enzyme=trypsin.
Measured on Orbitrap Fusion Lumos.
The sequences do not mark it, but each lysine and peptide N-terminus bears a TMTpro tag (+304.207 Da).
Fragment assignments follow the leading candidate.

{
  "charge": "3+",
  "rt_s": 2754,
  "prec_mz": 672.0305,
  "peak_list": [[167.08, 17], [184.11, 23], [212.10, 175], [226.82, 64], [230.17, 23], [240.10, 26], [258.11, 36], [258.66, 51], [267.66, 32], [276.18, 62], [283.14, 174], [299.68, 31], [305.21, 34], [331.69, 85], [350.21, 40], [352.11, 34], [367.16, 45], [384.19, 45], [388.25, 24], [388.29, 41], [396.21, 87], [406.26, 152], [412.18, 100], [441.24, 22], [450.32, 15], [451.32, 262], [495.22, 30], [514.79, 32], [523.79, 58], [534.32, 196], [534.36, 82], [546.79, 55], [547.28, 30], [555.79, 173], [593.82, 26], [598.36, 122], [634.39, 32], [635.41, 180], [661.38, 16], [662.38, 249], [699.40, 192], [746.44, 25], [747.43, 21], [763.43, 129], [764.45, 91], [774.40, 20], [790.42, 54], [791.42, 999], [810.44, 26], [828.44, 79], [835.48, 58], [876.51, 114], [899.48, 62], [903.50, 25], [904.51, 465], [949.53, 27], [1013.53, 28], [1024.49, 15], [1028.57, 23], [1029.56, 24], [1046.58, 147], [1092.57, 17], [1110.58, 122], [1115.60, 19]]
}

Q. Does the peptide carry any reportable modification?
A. Yes. Reportable: oxidation on M11.

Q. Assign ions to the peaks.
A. 184.11 -> int. PN-CO, 212.10 -> int. PN, 240.10 -> int. QE-H2O, 258.11 -> int. QE, 283.14 -> int. PNA, 299.68 -> y2(2+), 305.21 -> cleaved tag, 350.21 -> y3(2+), 406.26 -> b1, 412.18 -> int. PNAE, 441.24 -> y5-H2O(2+), 451.32 -> y1, 523.79 -> y7-CH4SO(2+), 534.32 -> b2, 534.36 -> y2-CH4SO, 546.79 -> y7-H2O(2+), 547.28 -> y7-NH3(2+), 555.79 -> y7(2+), 598.36 -> y2, 635.41 -> y3-CH4SO, 662.38 -> b3, 699.40 -> y3, 763.43 -> a4, 764.45 -> y4-CH4SO, 774.40 -> b4-NH3, 791.42 -> b4, 810.44 -> y4-H2O, 828.44 -> y4, 835.48 -> y5-CH4SO, 876.51 -> a5, 899.48 -> y5, 904.51 -> b5, 949.53 -> y6-CH4SO, 1013.53 -> y6, 1046.58 -> y7-CH4SO, 1092.57 -> y7-H2O, 1110.58 -> y7, 1115.60 -> b7

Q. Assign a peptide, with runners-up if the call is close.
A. TQQEIPNAETM(+15.99)K
Confidence: 0.99

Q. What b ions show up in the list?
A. b1, b2, b3, b4, b5 and b7.

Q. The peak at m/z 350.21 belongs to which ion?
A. The ion y3(2+) gives the peak at m/z 350.21; it corresponds to the last 3 residues (TMK), charge 2+.

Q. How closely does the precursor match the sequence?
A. The deviation from the calculated m/z of 672.0305 is -0.1 ppm.